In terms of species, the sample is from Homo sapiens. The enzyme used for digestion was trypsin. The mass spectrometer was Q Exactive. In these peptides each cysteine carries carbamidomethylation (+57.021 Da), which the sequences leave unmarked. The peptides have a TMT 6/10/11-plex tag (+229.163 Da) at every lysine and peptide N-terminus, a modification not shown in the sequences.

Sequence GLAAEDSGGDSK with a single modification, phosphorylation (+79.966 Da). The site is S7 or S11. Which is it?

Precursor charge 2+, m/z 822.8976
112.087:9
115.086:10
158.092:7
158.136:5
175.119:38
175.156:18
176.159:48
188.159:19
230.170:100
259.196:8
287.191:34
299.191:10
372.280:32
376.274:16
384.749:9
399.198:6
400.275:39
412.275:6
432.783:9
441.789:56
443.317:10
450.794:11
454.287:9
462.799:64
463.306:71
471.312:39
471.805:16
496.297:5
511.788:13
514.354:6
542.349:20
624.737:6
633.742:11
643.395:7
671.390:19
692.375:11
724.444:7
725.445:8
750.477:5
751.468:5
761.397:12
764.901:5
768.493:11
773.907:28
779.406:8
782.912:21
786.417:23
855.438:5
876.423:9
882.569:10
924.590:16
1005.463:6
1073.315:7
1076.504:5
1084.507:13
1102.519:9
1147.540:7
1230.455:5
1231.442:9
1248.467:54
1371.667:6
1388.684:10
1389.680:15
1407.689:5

For y2 at 463.306 and y5 at 692.375, S7 gives a match and placement on S11 gives none. The residue carrying it is S7: GLAAEDS[+79.9663]GGDSK.

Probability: 99%
Peak assignments: 230.170 intact tag, 259.196 a1, 287.191 b1, 372.280 a2, 376.274 y1, 400.275 b2, 443.317 a3, 463.306 y2, 471.312 b3, 514.354 a4, 542.349 b4, 643.395 a5, 671.390 b5, 692.375 y5, 761.397 y6-H3PO4, 773.907 precursor-H3PO4 2+, 786.417 b6, 855.438 b7-H3PO4, 876.423 y7-H3PO4, 1005.463 y8-H3PO4, 1076.504 y9-H3PO4, 1084.507 b10-H3PO4, 1147.540 y10-H3PO4